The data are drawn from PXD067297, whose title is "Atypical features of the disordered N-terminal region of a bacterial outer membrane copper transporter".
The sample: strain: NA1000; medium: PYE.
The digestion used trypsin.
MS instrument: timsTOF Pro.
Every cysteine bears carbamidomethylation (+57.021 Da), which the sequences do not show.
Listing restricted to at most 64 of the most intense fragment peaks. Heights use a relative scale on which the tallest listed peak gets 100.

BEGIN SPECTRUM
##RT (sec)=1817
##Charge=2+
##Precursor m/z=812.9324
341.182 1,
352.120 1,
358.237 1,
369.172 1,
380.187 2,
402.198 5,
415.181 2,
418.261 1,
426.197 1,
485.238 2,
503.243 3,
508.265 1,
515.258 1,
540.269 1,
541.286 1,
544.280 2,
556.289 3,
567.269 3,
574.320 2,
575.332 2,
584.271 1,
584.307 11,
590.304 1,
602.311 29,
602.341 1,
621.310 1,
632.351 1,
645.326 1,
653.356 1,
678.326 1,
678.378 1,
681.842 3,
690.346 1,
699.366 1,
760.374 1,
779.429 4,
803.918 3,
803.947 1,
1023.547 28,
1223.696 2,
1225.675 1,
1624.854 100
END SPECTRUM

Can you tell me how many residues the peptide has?
Length: 15 residues.

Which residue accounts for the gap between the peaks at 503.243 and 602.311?
The spacing of 99.068 matches valine (V), whose residue mass is 99.068.

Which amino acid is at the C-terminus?
K = lysine.

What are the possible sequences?
SKADTVPFTPYATVK
Conf.: very strong
Other candidates: nothing close

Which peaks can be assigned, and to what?
418.261 y4, 678.378 y6, 779.429 y7, 1023.547 y9, 402.198 b4, 503.243 b5, 602.311 b6, 699.366 b7, 690.346 b13^2+, 485.238 b5-H2O, 584.307 b6-H2O, 341.182 b7-H2O^2+, 574.320 a6, 803.918 precursor-H2O^2+, 1624.854 precursor

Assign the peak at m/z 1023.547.
The signal at m/z 1023.547 is annotated y9: the last 9 residues (PFTPYATVK), charge 1+.

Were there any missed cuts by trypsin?
Missed sites: 1, after K2.